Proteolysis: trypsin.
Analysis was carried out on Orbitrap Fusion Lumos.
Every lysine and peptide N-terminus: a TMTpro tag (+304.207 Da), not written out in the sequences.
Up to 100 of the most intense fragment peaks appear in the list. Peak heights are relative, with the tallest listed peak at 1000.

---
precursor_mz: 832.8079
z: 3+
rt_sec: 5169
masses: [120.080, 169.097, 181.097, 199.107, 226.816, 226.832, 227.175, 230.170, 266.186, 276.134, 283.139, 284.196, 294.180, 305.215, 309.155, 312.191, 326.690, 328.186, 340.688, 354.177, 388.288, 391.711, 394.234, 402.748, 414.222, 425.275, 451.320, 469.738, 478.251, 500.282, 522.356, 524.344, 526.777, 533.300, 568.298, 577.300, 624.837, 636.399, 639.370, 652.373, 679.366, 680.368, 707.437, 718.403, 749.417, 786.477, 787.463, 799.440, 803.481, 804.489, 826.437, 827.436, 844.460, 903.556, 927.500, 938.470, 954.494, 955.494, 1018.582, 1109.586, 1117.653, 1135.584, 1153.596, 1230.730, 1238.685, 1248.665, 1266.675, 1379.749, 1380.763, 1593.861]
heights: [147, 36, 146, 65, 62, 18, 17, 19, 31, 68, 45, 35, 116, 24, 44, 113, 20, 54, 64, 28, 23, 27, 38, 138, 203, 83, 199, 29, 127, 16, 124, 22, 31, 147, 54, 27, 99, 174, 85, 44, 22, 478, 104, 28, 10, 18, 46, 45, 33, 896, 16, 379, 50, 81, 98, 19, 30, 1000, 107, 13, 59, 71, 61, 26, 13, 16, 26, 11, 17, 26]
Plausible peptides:
1. GGNFFQPTILVDVPANAK (99%)
Error: -0.6 ppm
Observed mass: 2495.402 Da
Stretches of unproven order: G1-N3, P7-T8
Assigned peaks: 451.320 [y1 +K], 522.356 [y2 +A], 636.399 [y3 +N], 707.437 [y4 +A], 804.489 [y5 +P], 402.748 [y5++], 903.556 [y6 +V], 1018.582 [y7 +D], 1117.653 [y8 +V], 1230.730 [y9 +L], 533.300 [b3 +GGN], 680.368 [b4 +F], 827.436 [b5 +F], 955.494 [b6 +Q], 1153.596 [b8 +PT], 1266.675 [b9 +I], 1593.861 [b12 +LVD], 787.463 [y5-NH3], 394.234 [y5-NH3++], 938.470 [b6-NH3], 1135.584 [b8-H2O], 1248.665 [b9-H2O], 652.373 [a4], 799.440 [a5], 927.500 [a6], 1238.685 [a9], 169.097 [internal PA], 181.097 [internal PT-H2O], 199.107 [internal PT], 227.175 [internal IL], 276.134 [internal FQ], 283.139 [internal PAN], 294.180 [internal PTI-H2O], 312.191 [internal PTI], 328.186 [internal LVD], 354.177 [internal PANA], 425.275 [internal PTIL], 524.344 [internal PTILV], 639.370 [internal PTILVD], 120.080 [imm F], 305.215 [intact tag]